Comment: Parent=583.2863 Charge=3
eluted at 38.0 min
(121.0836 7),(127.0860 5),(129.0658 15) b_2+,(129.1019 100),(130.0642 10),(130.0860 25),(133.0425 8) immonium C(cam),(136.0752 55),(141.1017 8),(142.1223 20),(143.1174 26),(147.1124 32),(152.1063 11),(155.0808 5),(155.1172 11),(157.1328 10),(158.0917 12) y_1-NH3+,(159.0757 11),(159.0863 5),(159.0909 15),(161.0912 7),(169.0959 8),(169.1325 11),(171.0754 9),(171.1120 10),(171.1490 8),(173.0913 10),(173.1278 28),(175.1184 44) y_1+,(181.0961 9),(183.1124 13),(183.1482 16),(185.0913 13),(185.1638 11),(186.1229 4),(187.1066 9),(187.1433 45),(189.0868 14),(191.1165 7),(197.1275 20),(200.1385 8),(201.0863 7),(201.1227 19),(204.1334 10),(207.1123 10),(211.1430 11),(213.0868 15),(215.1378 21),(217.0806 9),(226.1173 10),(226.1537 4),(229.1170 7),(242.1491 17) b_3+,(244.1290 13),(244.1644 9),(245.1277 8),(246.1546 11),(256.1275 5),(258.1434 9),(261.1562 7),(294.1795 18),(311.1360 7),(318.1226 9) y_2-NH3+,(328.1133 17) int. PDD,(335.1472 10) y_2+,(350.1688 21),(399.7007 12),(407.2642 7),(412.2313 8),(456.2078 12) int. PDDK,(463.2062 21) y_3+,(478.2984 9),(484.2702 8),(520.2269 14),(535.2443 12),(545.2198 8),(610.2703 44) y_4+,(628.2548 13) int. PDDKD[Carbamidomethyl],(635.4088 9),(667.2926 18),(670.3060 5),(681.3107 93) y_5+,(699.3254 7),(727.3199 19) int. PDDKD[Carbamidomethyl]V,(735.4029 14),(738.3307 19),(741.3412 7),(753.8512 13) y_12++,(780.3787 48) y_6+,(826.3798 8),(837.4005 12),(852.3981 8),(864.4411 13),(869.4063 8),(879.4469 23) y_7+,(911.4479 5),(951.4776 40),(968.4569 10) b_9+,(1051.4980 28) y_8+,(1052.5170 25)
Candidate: AGLPDDKD[Carbamidomethyl]VVAFQC[Carbamidomethyl]R
Est. probability: 80%
Precursor neutral mass: 1746.837 Da

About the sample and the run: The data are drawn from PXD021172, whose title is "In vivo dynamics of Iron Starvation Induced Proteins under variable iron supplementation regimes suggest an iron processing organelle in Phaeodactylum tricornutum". Source species: Phaeodactylum tricornutum. Cleaved with trypsin. Instrument = Q Exactive Plus.